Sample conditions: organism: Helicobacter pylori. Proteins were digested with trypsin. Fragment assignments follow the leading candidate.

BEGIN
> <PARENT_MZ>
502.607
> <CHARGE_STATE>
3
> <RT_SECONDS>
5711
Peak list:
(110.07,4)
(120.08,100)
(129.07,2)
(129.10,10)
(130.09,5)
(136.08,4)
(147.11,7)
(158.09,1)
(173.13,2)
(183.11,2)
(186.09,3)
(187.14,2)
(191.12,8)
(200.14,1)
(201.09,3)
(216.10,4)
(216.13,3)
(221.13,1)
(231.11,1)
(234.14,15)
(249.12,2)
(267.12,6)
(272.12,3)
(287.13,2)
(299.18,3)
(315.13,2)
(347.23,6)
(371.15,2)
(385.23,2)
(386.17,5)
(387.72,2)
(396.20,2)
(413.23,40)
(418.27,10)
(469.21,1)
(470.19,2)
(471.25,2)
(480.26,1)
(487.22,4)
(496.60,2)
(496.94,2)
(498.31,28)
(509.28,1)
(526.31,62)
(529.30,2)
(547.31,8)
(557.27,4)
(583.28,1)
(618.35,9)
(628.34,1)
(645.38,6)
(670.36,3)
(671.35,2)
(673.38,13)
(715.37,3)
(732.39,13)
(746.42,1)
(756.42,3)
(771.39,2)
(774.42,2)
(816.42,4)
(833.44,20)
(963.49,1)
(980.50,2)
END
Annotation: y1 +K 147.11, y2 +S 234.14, y3 +I 347.23, y4 +A 418.27, y5 +E 547.31, y6 +A 618.35, y7 +N 732.39, y8 +T 833.44, y9 +F 980.50, b3 +RAA 299.18, b4 +N 413.23, b5 +L 526.31, b6 +F 673.38, b7 +T 774.42, b7++ 387.72, b9++ +NA 480.26, y1-H2O 129.10, y1-NH3 130.09, y2-H2O 216.13, y5-H2O 529.30, y7-NH3 715.37, y8-NH3 816.42, b4-NH3 396.20, b5-NH3 509.28, b7-H2O 756.42, b9-H2O++ 471.25, b13-H2O++ 671.35, a4 385.23, a5 498.31, a6 645.38, prec-H2O+++ 496.60, prec-NH3+++ 496.94, int(AN-CO) 158.09, int(AN) 186.09, int(AE) 201.09, int(TN) 216.10, int(FT-CO) 221.13, int(FT-H2O) 231.11, int(FT) 249.12, int(AEA) 272.12, int(TNA) 287.13, int(NAE) 315.13, int(NAEA) 386.17, immonium F 120.08
Peptide: RAANLFTNAEAISK
Estimated confidence: 99%
PTMs: none
Calculated monoisotopic mass: 1504.7998 Da
Bond coverage: 11 of 13
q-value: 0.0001
Observed mass: 1504.799 Da
Residues the ladder does not order: R1-A3